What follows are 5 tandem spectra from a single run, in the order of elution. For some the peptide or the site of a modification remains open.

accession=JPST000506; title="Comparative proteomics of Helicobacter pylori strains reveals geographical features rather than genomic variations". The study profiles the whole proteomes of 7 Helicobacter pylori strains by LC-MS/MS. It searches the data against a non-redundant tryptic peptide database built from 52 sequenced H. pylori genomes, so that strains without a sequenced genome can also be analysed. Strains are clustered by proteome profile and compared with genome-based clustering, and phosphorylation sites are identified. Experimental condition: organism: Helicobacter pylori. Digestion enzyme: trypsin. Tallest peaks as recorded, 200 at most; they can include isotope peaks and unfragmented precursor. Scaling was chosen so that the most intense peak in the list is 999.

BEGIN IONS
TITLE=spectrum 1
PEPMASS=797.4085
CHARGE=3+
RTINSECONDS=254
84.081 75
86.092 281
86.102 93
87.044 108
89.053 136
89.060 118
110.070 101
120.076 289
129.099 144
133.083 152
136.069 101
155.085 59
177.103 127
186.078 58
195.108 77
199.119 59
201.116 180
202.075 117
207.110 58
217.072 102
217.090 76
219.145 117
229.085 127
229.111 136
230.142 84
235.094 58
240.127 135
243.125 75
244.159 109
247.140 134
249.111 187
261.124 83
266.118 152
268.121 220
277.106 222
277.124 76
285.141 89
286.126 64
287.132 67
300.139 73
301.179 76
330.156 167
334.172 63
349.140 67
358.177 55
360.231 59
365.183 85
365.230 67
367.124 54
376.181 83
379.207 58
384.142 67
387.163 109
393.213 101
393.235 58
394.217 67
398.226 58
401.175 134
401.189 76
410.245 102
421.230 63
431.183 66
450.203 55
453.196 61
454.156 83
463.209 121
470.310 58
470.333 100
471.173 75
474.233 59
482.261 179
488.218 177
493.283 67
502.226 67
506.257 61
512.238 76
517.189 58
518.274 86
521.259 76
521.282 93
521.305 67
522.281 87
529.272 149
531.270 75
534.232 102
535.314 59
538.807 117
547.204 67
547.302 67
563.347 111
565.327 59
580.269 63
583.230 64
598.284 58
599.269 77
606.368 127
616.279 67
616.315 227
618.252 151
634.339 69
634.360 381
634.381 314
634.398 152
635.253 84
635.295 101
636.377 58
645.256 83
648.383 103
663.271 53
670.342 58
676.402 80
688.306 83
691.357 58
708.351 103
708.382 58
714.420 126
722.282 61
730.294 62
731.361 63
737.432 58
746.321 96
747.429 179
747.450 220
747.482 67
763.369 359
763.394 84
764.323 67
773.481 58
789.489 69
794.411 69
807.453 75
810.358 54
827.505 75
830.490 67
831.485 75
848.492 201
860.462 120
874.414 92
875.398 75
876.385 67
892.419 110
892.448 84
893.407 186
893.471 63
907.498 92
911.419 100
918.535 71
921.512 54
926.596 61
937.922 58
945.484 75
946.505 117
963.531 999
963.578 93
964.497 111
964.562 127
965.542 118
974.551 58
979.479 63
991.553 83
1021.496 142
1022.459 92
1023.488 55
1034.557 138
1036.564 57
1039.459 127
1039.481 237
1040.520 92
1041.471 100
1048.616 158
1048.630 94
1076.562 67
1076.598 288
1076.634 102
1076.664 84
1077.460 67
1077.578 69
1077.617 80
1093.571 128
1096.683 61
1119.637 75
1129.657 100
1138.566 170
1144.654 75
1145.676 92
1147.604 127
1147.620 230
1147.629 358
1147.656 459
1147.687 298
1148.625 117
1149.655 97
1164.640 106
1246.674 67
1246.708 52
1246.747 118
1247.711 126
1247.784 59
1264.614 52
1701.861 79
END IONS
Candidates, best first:
  GVVHQLITDLAVFE[Carbamidomethyl]FSNNAMK	weak
  GVVHQLITDLAVFEFSNNAM[Carbamidomethyl]K	very weak
Localization is not certain.
Peak labels for the leading candidate:
84.08,Imm-K-NH3
110.07,Imm-H
129.10,a(2)+
261.12,y(2)-NH3+
365.23,b(7)-H2O++
379.21,internal-HQL
387.16,internal-SNNA
393.21,b(4)+
482.26,b(9)++
493.28,a(5)+
521.28,b(5)+
538.81,b(10)++
565.33,b(11)-H2O++
580.27,internal-VFE[Carbamidomethyl]F
606.37,a(6)+
634.36,b(6)+
747.45,b(7)+
763.37,y(13)-NH3++
830.49,b(8)-H2O+
831.49,b(8)-NH3+
848.49,b(8)+
907.50,b(16)++
945.48,b(9)-H2O+
946.51,b(9)-NH3+
963.53,b(9)+
964.50,b(17)++
1021.50,b(18)++
1048.62,a(10)+
1076.60,b(10)+
1119.64,a(11)+
1129.66,b(11)-H2O+
1147.66,b(11)+
1246.75,b(12)+

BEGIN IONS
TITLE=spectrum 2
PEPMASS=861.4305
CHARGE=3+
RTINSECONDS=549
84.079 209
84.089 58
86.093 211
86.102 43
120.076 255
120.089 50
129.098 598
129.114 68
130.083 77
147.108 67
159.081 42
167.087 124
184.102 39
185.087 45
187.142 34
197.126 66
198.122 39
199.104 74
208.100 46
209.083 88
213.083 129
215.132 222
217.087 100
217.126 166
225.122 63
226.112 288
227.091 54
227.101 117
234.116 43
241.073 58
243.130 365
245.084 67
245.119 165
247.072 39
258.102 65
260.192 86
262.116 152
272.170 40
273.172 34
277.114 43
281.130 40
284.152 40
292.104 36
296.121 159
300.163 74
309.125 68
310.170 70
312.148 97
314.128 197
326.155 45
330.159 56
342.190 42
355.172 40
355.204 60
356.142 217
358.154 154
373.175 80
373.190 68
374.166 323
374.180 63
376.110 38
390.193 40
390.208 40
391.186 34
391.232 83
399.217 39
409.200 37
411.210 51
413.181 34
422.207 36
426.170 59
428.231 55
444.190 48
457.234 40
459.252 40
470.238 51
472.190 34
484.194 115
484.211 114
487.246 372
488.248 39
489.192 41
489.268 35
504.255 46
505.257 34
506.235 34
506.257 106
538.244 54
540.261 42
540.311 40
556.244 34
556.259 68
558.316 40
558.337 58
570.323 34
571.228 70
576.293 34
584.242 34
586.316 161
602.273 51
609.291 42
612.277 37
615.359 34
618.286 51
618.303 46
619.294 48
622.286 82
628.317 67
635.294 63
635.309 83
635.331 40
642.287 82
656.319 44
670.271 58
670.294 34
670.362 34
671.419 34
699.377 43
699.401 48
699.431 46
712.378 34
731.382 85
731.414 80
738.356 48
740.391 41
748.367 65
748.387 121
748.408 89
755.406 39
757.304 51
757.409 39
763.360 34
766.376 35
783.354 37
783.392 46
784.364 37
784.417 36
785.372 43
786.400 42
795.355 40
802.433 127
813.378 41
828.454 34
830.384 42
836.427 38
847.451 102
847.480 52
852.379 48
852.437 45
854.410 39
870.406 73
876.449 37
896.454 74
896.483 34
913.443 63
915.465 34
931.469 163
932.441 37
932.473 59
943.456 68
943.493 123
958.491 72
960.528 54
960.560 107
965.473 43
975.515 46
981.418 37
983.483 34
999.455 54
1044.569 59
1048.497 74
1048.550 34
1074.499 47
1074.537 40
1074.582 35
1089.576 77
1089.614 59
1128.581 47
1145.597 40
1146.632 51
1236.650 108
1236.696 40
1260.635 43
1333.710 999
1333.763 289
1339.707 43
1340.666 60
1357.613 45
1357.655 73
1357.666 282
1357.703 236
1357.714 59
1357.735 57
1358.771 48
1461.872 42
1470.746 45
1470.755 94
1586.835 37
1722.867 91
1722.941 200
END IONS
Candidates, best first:
  ELSPEEQWLLPDTIEAINH[Carbamidomethyl]YK	moderate
Peak labels:
84.08,Imm-K-NH3
86.09,Imm-L/I
129.10,y(1)-H2O+
130.08,y(1)-NH3+
147.11,y(1)+
215.13,a(2)+
225.12,b(2)-H2O+
243.13,b(2)+
296.12,internal-SPE-H2O
310.17,y(2)+
312.15,b(3)-H2O+
314.13,internal-SPE
330.16,b(3)+
356.14,internal-PEE
409.20,b(4)-H2O+
422.21,internal-INH[Carbamidomethyl]
426.17,internal-EQW-H2O
428.23,internal-QWL
444.19,internal-EQW
457.23,y(7)-H2O++
472.19,internal-NH[Carbamidomethyl]Y
487.25,y(3)-NH3+
488.25,y(3)-NH3+ isotope
504.26,y(3)+
538.24,b(5)-H2O+
556.26,b(5)+
618.29,y(4)+
622.29,y(10)-NH3++
670.27,internal-PEEQW
731.38,y(5)+
783.35,internal-PEEQWL
783.39,y(13)-H2O++
784.36,internal-PEEQWL isotope
785.37,y(6)-NH3+
795.36,b(7)-H2O+
802.43,y(6)+
813.38,b(7)+
876.45,y(14)-H2O++
913.44,y(7)-H2O+
931.47,y(7)+
932.47,y(7)+ isotope
981.42,b(8)-H2O+
999.46,b(8)+
1044.57,y(8)+
1128.58,y(9)-NH3+
1145.60,y(9)+
1260.64,y(10)+
1339.71,y(11)-H2O+
1340.67,y(11)-NH3+
1357.67,y(11)+
1470.76,y(12)+

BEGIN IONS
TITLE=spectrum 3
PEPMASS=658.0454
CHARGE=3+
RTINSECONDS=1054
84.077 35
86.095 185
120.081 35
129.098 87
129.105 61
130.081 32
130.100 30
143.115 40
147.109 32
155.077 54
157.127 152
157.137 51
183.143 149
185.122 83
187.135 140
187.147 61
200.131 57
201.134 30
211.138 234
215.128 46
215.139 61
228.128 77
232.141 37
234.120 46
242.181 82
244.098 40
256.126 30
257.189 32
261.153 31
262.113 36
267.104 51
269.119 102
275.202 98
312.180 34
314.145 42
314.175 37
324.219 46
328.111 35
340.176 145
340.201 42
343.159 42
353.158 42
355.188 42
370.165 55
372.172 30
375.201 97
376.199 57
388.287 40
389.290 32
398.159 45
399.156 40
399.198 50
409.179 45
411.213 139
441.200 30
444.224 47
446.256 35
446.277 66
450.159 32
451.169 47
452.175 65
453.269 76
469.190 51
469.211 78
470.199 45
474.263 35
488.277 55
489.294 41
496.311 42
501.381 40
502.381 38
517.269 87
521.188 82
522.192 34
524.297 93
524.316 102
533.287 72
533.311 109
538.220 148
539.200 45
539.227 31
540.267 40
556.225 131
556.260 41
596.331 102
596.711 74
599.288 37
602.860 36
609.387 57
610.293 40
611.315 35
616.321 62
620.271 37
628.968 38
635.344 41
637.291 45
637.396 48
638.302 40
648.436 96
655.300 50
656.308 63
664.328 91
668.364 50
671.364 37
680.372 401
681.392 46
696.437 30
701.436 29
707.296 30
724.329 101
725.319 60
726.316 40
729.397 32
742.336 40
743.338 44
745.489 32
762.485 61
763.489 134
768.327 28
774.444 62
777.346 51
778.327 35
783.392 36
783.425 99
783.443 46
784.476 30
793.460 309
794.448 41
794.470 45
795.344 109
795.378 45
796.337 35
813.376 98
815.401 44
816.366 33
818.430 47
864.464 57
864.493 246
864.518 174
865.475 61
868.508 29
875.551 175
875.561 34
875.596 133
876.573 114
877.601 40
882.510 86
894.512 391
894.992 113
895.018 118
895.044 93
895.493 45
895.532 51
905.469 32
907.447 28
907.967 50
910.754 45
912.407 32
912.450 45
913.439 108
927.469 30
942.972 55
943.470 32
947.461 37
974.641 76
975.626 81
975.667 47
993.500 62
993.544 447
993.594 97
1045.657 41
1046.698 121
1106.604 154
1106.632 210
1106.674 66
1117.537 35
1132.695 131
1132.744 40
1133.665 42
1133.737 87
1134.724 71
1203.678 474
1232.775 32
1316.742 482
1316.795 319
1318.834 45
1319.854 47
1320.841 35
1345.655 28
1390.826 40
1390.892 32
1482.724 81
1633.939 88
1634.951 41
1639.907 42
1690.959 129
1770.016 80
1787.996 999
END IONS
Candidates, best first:
  AIPGNEASVSAVLN[Deamidated]FLIKK	strong
  AIPGN[Deamidated]EASVSAVLNFLIKK	very weak
Localization is not certain.
Precursor error: +5.2 ppm; Order not fixed by the main ion series: A1-I2
Peak labels for the leading candidate:
86.10,Imm-L/I
120.08,Imm-F
129.11,y(1)-H2O+
157.14,a(2)+
185.12,b(2)+
275.20,y(2)+
388.29,y(3)+
453.27,b(5)+
469.21,internal-PGNEA
501.38,y(4)+
635.34,b(7)-H2O+
648.44,y(5)+
763.49,y(6)+
876.57,y(7)+
894.51,y(17)++
895.02,y(17)++ isotope
895.53,y(17)++ 2nd isotope
975.63,y(8)+
1046.70,y(9)+
1133.74,y(10)+
1134.72,y(10)+ isotope
1232.78,y(11)+
1319.85,y(12)+
1320.84,y(12)+ isotope
1390.83,y(13)+
1633.94,y(15)+
1634.95,y(15)+ isotope
1690.96,y(16)+
1770.02,y(17)-H2O+
1788.00,y(17)+

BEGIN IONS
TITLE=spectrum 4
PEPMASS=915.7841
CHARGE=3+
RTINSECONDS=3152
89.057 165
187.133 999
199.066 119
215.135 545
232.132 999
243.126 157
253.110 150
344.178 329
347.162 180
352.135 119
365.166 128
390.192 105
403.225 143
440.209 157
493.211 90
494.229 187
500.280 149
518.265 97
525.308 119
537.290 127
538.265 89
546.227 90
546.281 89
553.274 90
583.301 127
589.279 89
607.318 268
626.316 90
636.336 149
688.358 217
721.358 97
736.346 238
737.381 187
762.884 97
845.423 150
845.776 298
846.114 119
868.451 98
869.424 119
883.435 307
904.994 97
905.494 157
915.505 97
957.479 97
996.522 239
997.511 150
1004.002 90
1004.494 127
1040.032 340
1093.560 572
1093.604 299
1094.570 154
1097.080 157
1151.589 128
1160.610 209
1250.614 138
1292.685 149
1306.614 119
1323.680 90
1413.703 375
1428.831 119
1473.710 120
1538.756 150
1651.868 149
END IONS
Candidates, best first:
  EIFYVSVN[Deamidated]KENEKALLDC[Carbamidomethyl]YPNAK	weak
  EIFYVSVNKEN[Deamidated]EKALLDC[Carbamidomethyl]YPNAK	very weak
Localization is not certain.
Peak labels for the leading candidate:
215.14,y(4)++
243.13,b(2)+
390.19,b(3)+
538.27,y(9)-H2O++
553.27,b(4)+
721.36,b(6)-H2O+
883.44,b(15)++
997.51,b(17)++
1004.00,y(17)++
1004.49,y(17)++ isotope
1093.56,y(9)+
1094.57,y(9)+ isotope
1097.08,y(19)++
1292.69,y(11)+
1306.61,b(11)-H2O+

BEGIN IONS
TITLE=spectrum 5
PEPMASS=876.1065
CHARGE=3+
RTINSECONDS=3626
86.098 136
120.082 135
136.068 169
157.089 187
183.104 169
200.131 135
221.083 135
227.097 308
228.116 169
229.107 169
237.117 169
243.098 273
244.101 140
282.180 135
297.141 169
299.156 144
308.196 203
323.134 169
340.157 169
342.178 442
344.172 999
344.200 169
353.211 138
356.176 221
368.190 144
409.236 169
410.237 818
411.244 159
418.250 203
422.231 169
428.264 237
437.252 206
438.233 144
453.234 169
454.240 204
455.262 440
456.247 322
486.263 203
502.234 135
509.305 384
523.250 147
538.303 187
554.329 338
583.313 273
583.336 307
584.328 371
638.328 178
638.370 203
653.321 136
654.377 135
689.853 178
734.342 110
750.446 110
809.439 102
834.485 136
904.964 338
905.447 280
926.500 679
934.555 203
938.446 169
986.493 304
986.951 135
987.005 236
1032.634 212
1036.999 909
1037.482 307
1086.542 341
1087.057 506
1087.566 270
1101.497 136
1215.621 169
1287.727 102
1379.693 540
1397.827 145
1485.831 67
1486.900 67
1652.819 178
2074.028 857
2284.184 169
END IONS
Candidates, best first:
  VGANLVTYGVGTDFLYN[Deamidated]FFERSR	very weak
Peak labels:
86.10,Imm-L/I
120.08,Imm-F
342.18,b(4)+
418.25,y(3)+
437.25,b(5)-H2O+
438.23,b(5)-NH3+
455.26,b(5)+
554.33,b(6)+
638.37,b(7)-NH3+
904.96,y(15)++
938.45,y(7)-H2O+
986.49,y(16)++
987.01,y(16)++ isotope
1037.00,y(17)++
1086.54,y(18)++
1087.06,y(18)++ isotope
1087.57,y(18)++ 2nd isotope
1101.50,y(8)-H2O+
1215.62,y(9)-NH3+
1379.69,y(10)+
1652.82,y(13)+